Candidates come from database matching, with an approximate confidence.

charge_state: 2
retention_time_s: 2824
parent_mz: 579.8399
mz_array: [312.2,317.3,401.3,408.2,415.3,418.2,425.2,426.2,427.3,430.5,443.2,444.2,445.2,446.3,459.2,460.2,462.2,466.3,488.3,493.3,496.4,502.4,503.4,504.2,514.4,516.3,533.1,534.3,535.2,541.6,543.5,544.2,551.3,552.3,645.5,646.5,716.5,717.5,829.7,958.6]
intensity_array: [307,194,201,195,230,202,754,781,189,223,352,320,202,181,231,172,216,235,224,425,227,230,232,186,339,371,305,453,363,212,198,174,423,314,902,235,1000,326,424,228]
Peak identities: y3 +GIK at 317.3, y4 +L at 430.5, y6 +SQ at 645.5, y7 +A at 716.5, y8 +L at 829.7, y9 +E at 958.6, b4 at 443.2, b5 +A at 514.4, b3-18 at 312.2, b5-18 at 496.4, a4 or y8^2 at 415.3, y6+i at 646.5, y7+i at 717.5
Plausible peptides:
1. LSELASQLGIK, probability 0.99
Intensity explained: 38% | Bonds covered: 6 of 10 | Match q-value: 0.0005 | Precursor neutral mass: 1157.665 Da | Order not shown by the fragments: L1-S2, S6-Q7, G9-K11

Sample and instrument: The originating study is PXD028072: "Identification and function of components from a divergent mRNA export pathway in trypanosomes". The material is from Trypanosoma cruzi Dm28c. Sample conditions: strain: Dm28c; genotype: wild type. Enzyme used for proteolysis: trypsin. Instrument of acquisition: LTQ Orbitrap XL ETD. The fragment scans are low resolution (about ±0.5 m/z).